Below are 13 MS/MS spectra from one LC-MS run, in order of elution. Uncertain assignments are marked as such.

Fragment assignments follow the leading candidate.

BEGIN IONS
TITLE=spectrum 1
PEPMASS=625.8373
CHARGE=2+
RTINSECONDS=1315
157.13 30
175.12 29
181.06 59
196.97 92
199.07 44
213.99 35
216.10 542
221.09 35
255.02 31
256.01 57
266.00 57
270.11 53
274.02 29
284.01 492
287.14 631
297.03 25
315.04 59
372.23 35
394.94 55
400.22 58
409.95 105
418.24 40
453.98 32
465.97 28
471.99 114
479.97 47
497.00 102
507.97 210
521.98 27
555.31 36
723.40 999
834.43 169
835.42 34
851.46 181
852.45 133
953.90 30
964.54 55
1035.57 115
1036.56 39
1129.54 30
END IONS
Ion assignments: y1 +R 175.12; y4 +ATA 418.24; y5 +H 555.31; y7 +PA 723.40; y8 +Q 851.46; y9 +I 964.54; y10 +A 1035.57; b2 +SQ 216.10; b3 +A 287.14; b4 +I 400.22; y8-NH3 834.43; b2-NH3 199.07; b3-NH3 270.11; a4 372.23
Best match: SQAIQPAHATAR
P(correct): 0.99
Error: +5.8 ppm
Bond coverage: 7 of 11

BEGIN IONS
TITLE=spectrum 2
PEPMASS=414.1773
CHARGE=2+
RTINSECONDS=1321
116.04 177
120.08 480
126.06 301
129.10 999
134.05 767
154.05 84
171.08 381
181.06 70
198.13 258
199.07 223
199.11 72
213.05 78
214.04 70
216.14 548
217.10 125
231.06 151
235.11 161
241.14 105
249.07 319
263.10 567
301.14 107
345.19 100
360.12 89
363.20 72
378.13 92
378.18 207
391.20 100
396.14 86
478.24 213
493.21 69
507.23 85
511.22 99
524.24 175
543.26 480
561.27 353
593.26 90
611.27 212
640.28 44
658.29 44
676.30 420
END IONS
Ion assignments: y1 +D 134.05; y2 +D 249.07; y3 +F 396.14; y4 +K 524.24; y5 +S 611.27; y1-H2O 116.04; y2-H2O 231.06; y3-H2O 378.13; y5-H2O 593.26; b2-H2O 199.07; b5-H2O 561.27; b6-H2O 676.30; int SKF-H2O 345.19; int SKF 363.20; int KFD 391.20; int SKFD 478.24; imm. F 120.08
Best match: ESSKFDD
P(correct): 0.99
Error: +6.7 ppm
Bond coverage: 5 of 6

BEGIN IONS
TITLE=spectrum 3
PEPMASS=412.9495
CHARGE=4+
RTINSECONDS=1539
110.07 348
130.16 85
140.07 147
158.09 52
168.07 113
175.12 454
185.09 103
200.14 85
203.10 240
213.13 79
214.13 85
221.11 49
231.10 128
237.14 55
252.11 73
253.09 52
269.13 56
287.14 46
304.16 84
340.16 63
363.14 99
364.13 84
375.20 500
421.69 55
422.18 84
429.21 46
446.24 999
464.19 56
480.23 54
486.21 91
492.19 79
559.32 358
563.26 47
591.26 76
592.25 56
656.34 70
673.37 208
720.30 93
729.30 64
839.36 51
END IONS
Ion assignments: y1 +R 175.12; y2 +E 304.16; y3 +A 375.20; y4 +A 446.24; y5 +L 559.32; y6 +N 673.37; b2 +TE 231.10; b7 839.36; y1-NH3 158.09; y2-NH3 287.14; y4-NH3 429.21; y6-NH3 656.34; a2 203.10; int HV 237.14; int HN 252.11; int DH 253.09; int QDHV 480.23; imm. H 110.07
Best match: TEQDHVEHNLAAER
P(correct): 0.99
Error: +5.3 ppm
Bond coverage: 8 of 13

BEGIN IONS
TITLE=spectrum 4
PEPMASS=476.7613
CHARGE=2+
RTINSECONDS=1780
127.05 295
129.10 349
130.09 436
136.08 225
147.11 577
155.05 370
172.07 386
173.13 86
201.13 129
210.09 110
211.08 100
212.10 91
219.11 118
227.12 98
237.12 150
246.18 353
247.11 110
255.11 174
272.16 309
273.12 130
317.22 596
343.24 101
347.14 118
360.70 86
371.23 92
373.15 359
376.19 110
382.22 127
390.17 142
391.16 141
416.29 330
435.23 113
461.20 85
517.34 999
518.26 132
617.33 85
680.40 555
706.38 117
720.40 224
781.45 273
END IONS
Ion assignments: y1 +K 147.11; y2 +V 246.18; y3 +A 317.22; y4 +V 416.29; y5 +T 517.34; y6 +Y 680.40; y7 +T 781.45; b2 +GN 172.07; b3 +T 273.12; y1-H2O 129.10; y1-NH3 130.09; y7-H2O²⁺ 382.22; b2-NH3 155.05; b3-H2O 255.11; int TV-CO 173.13; int TV 201.13; int TVA 272.16; int TVAV 371.23; int YTVA 435.23; imm. Y 136.08
Best match: GNTYTVAVK
P(correct): 0.99
Error: +5.8 ppm
Bond coverage: 7 of 8

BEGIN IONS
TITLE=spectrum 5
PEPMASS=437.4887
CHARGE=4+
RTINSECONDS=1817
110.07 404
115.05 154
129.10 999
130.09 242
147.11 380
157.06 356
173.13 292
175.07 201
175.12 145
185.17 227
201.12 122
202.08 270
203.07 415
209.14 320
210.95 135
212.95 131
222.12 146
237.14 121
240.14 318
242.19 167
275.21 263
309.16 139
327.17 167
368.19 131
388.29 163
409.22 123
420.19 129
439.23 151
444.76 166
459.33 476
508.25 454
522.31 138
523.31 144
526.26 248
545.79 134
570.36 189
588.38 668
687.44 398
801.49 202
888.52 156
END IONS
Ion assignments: y1 +K 147.11; y2 +K 275.21; y3 +L 388.29; y4 +A 459.33; y5 +E 588.38; y6 +V 687.44; y7 +N 801.49; y8 +S 888.52; y8²⁺ 444.76; y10²⁺ +SD 545.79; y1-H2O 129.10; y1-NH3 130.09; y5-H2O 570.36; b2-H2O 240.14; b3-H2O 368.19; b4-H2O 439.23; b5-H2O 526.26; int SL-CO 173.13; int SD-CO 175.07; int SL 201.12; int SN 202.08; int SD 203.07; int LK 242.19
Best match: (+42.01)-SKQASLSDSNVEALKK
P(correct): 0.99
Error: +5.6 ppm
Bond coverage: 9 of 15

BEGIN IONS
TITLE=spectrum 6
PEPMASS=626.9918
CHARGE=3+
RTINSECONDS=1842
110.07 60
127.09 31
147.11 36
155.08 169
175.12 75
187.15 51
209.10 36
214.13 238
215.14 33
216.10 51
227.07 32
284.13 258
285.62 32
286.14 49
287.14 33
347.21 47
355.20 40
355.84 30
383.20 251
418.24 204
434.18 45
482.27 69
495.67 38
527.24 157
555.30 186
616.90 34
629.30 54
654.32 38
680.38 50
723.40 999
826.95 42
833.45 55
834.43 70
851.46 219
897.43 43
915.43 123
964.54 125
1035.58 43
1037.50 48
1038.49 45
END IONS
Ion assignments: y1 +R 175.12; y3 +TA 347.21; y4 +A 418.24; y5 +H 555.30; y7 +PA 723.40; y8 +Q 851.46; y9 +I 964.54; y10 +A 1035.58; b2 +PG 155.08; b3 +E 284.13; b4 +V 383.20; b5 +V 482.27; b6 +M(+15.99) 629.30; b9 +SQA 915.43; y8-H2O 833.45; y8-NH3 834.43; b9-H2O 897.43; a2 127.09; a4 355.20; int AH 209.10; int SQ 216.10; int GEV 286.14; int SQA 287.14; int M(+15.99)SQA 434.18; imm. H 110.07
Best match: PGEVVM(+15.99)SQAIQPAHATAR
P(correct): 0.99
Error: +6.3 ppm
Bond coverage: 13 of 17

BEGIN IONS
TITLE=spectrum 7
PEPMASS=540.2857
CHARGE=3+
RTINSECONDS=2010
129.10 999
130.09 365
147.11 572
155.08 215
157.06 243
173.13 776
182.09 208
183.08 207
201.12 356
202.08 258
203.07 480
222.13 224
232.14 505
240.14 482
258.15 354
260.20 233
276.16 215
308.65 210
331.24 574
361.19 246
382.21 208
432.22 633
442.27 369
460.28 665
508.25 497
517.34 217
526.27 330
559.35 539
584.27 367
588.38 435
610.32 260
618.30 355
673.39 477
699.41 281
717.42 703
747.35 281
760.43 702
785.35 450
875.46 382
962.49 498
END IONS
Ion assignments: y1 +K 147.11; y2 +L 260.20; y3 +A 331.24; y4 +E 460.28; y5 +V 559.35; y6 +N 673.39; y7 +S 760.43; y8 +D 875.46; y9 +S 962.49; b2 +(+42.01)-SK 258.15; y1-H2O 129.10; y1-NH3 130.09; y4-H2O 442.27; b2-H2O 240.14; b5-H2O 526.27; int SL-CO 173.13; int SL 201.12; int SN 202.08; int SD 203.07
Best match: (+42.01)-SKQASLSDSNVEALK
P(correct): 0.98
Error: +8.8 ppm
Bond coverage: 10 of 14

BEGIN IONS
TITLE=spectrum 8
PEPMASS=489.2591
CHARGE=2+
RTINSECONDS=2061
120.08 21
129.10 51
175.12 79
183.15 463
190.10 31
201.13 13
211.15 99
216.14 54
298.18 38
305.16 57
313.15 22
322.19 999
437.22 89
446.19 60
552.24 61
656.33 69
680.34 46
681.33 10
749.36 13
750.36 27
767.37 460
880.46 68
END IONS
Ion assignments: y1 +R 175.12; y2 +F 322.19; y3 +D 437.22; y4 +D 552.24; y5 +K 680.34; y6 +S 767.37; y7 +I 880.46; b2 +PI 211.15; b3 +S 298.18; b6 +KDD 656.33; y2-NH3 305.16; y6-H2O 749.36; a2 183.15; int IS 201.13; int SK 216.14; int SKDD 446.19; imm. F 120.08
Best match: PISKDDFR
P(correct): 0.99
Error: +6.0 ppm
Bond coverage: 7 of 7

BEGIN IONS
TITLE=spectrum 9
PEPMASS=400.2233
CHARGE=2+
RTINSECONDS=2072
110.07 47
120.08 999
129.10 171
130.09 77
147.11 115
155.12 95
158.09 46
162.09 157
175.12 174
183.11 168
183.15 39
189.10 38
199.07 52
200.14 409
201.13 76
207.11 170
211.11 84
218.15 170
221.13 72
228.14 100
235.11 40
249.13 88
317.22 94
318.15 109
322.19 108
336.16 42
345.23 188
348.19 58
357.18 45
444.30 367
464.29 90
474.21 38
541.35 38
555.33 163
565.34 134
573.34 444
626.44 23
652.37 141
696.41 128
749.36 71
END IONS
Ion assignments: y1 +K 147.11; y2 +A 218.15; y3 +V 317.22; y4 +F 464.29; y5 +T 565.34; y6 +S 652.37; b2 +FS 235.11; b3 +T 336.16; y1-H2O 129.10; y1-NH3 130.09; y2-H2O 200.14; y2-NH3 201.13; b3-H2O 318.15; a2 207.11; int TFV 348.19; imm. F 120.08
Best match: FSTFVAK
P(correct): 0.99
Error: +5.6 ppm
Bond coverage: 6 of 6

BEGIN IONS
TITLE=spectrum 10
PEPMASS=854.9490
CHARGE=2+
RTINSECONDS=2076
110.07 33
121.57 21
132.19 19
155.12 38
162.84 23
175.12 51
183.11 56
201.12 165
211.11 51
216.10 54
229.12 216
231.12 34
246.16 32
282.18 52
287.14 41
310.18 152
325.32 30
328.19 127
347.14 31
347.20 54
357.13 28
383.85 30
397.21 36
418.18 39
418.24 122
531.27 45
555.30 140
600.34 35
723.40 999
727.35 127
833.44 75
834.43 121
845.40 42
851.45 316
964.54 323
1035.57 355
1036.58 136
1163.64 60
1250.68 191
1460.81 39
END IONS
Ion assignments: y1 +R 175.12; y2 +A 246.16; y3 +T 347.20; y4 +A 418.24; y5 +H 555.30; y7 +PA 723.40; y8 +Q 851.45; y9 +I 964.54; y10 +A 1035.57; y11 +Q 1163.64; y12 +S 1250.68; b2 +EV 229.12; b3 +V 328.19; y8-H2O 833.44; y8-NH3 834.43; b2-H2O 211.11; b3-H2O 310.18; b7-H2O 727.35; a2 201.12; int SQ 216.10; int VM 231.12; int SQA 287.14; int MSQ 347.14; imm. H 110.07
Best match: EVVMSQAIQPAHATAR
P(correct): 0.99
Error: +6.3 ppm
Bond coverage: 13 of 15

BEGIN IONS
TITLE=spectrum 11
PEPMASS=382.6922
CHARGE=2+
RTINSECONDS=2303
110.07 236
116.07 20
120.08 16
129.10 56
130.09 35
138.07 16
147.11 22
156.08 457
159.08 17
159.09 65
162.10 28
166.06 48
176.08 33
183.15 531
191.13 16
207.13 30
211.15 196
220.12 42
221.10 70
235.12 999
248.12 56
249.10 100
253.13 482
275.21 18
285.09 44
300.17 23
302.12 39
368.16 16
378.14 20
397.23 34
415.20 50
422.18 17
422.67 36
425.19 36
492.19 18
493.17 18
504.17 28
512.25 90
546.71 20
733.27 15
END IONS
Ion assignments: y1 +H 156.08; y2 +P 253.13; y3 +D 368.16; b2 +PL 211.15; b3 +W 397.23; b4 +D 512.25; y1-H2O 138.07; y2-H2O 235.12; a2 183.15; int LW 300.17; int WD 302.12; int LWD 415.20; imm. H 110.07; imm. W 159.09
Best match: PLWDPH
P(correct): 0.70

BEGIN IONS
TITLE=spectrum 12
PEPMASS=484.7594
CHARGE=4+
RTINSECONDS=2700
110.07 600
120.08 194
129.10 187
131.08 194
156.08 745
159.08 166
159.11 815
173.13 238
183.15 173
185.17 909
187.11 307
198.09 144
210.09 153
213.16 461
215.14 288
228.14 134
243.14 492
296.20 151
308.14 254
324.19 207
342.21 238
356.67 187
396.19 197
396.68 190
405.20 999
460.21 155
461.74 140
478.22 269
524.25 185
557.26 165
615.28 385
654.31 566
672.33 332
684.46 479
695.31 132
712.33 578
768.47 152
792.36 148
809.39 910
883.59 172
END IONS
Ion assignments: y1 +H 156.08; y4 +ANH 478.22; y5 +H 615.28; y5²⁺ 308.14; y6 +P 712.33; y6²⁺ 356.67; y7 +P 809.39; y7²⁺ 405.20; y8²⁺ +L 461.74; b2 +GT 159.08; y4-H2O 460.21; y6-NH3 695.31; y7-NH3 792.36; y7-NH3²⁺ 396.68; a2 131.08; int SV-CO 159.11; int LV-CO 185.17; int SV 187.11; int LV 213.16; int IE-CO 215.14; int VQ 228.14; int IE 243.14; int ELV-H2O 324.19; int ELV 342.21; int PHANH 557.26; int PPHANH 654.31; imm. H 110.07
Best match: GTSVQSIELVLPPHANHH
P(correct): 0.90
Error: +6.3 ppm
Bond coverage: 7 of 17

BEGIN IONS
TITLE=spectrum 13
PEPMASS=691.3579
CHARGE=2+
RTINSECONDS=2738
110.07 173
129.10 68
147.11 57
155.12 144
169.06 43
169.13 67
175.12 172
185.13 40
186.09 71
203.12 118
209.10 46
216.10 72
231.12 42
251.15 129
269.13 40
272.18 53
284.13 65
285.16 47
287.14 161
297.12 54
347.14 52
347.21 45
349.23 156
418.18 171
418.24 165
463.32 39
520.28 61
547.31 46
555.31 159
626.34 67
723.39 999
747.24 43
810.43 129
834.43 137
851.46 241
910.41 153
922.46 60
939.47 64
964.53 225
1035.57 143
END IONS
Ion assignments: y1 +R 175.12; y3 +TA 347.21; y4 +A 418.24; y5 +H 555.31; y6 +A 626.34; y7 +P 723.39; y8 +Q 851.46; y9 +I 964.53; y10 +A 1035.57; b3 +MSQ 347.14; b4 +A 418.18; y8-NH3 834.43; int AI 185.13; int AH 209.10; int SQ 216.10; int SQA-H2O 269.13; int SQA 287.14; imm. H 110.07
Best match: MSQAIQPAHATAR
P(correct): 0.99
Error: +5.8 ppm
Bond coverage: 9 of 12

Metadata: The sample was obtained from Homo sapiens. For these spectra the fragmentation method was HCD.